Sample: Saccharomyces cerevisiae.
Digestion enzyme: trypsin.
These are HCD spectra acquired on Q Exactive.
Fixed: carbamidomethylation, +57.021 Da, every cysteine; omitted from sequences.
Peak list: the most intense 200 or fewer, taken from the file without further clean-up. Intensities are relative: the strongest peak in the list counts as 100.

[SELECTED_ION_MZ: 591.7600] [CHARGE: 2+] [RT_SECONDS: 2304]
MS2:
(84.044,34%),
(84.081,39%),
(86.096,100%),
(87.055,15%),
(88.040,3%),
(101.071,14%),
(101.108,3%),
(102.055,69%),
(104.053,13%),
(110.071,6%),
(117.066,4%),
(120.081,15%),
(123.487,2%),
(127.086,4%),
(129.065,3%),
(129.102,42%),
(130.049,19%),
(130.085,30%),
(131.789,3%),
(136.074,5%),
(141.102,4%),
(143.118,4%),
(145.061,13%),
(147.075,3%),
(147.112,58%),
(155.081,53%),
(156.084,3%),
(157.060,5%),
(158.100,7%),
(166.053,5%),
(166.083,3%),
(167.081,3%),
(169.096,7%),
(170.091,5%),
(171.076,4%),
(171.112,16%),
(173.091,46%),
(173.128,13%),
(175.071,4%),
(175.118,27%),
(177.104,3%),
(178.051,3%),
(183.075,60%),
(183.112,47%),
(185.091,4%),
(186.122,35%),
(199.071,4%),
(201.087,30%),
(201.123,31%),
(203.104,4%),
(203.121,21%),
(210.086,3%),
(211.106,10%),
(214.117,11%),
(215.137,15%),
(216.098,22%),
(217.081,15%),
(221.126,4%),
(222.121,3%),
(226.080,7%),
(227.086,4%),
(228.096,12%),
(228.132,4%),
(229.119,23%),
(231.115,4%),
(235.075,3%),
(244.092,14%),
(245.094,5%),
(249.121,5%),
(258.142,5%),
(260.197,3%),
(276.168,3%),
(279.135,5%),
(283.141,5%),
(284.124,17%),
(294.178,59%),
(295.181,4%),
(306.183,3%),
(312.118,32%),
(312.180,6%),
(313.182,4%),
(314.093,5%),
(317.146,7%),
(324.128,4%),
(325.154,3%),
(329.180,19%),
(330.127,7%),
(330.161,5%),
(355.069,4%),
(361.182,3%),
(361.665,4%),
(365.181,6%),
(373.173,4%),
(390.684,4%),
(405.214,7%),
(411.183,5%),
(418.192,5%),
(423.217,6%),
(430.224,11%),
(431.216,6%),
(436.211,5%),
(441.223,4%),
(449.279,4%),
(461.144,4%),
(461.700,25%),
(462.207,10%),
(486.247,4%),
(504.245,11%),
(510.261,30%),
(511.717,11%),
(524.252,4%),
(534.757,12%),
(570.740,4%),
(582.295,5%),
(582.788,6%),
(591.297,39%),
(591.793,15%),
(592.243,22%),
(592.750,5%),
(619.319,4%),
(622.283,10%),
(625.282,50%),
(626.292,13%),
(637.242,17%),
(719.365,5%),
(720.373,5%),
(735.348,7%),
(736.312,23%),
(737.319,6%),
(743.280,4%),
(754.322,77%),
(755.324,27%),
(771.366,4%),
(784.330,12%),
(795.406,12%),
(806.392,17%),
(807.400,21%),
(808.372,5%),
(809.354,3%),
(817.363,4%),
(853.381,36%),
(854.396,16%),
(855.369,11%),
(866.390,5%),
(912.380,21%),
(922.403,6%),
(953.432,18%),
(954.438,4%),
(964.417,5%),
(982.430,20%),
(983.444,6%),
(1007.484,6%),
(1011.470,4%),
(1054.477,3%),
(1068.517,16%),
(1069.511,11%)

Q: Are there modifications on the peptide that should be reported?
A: No, none.

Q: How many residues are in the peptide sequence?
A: Its length is 10 residues.

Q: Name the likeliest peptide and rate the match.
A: EAEVEDSEFK [secure, 99%]

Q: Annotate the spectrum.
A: y1 = 147.112, y2 = 294.178, y3 = 423.217, y4 = 510.261, y5 = 625.282, y6 = 754.322, y7 = 853.381, y8 = 982.430, b2 = 201.087, b3 = 330.127, y1-H2O = 129.102, y1-NH3 = 130.085, y2-H2O = 276.168, y3-H2O = 405.214, y6-H2O = 736.312, y7-H2O++ = 418.192, y8-H2O = 964.417, b2-H2O = 183.075, b3-H2O = 312.118, b4-H2O = 411.183, a1 = 102.055, a2 = 173.091, Imm-E-H2O = 84.044, Imm-K-NH3 = 84.081, Imm-D = 88.040, Imm-K = 101.108, Imm-F = 120.081, y2 isotope = 295.181, y6-H2O isotope = 737.319, y6 isotope = 755.324

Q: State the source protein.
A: Coatomer subunit beta' (SEC27, P41811), residues 840 to 849.